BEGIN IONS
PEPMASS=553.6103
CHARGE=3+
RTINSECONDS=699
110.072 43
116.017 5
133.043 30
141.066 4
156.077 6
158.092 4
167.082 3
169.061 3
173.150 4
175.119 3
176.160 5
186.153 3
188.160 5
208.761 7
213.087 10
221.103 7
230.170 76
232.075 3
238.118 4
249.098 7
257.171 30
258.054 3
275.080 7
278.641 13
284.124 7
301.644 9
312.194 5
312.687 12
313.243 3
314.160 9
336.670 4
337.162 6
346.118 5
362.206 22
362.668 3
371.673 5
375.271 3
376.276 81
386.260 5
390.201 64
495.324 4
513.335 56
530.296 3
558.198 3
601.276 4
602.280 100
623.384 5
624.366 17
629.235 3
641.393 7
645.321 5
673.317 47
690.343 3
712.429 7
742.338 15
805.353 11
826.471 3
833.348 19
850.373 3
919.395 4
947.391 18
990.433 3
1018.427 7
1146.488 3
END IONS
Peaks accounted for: 376.276 y1; 513.335 y2; 257.171 y2²⁺; 641.393 y3; 712.429 y4; 826.471 y5; 390.201 b1; 602.280 b3; 673.317 b4; 833.348 b5; 947.391 b6; 1018.427 b7; 1146.488 b8; 495.324 y2-H2O; 623.384 y3-H2O; 624.366 y3-NH3; 312.687 y3-NH3²⁺; 362.206 a1; 645.321 a4; 805.353 a5; 919.395 a6; 990.433 a7; 213.087 int(PD); 232.075 int(AC(+57.02)); 275.080 int(C(+57.02)N); 284.124 int(PDA); 337.162 int(AQH); 346.118 int(AC(+57.02)N); 558.198 int(PDAC(+57.02)N); 629.235 int(PDAC(+57.02)NA); 110.072 Imm-H; 133.043 Imm-C(cam); 230.170 cleaved tag
Possible sequences:
- (+229.16)-C(+57.02)PDAC(+57.02)NAQHK(+229.16), high
Calculated mass: 1657.8070 Da | Intensity explained: 82% | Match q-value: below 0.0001 | Source protein: Mucin-13 (MUC13, Q9H3R2) | Position in protein: 367-376 | Residues the ladder does not order: P2-D3

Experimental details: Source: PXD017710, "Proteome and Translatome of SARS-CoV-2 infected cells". Organism(s): Homo sapiens. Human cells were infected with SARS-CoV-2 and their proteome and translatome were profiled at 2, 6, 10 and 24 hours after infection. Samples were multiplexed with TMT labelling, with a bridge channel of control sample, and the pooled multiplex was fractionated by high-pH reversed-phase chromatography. Conditions of this sample: run type: fraction series; material: cells; fraction: 3. Protein cleavage by trypsin. Instrument = Q Exactive HF; fragmentation = HCD.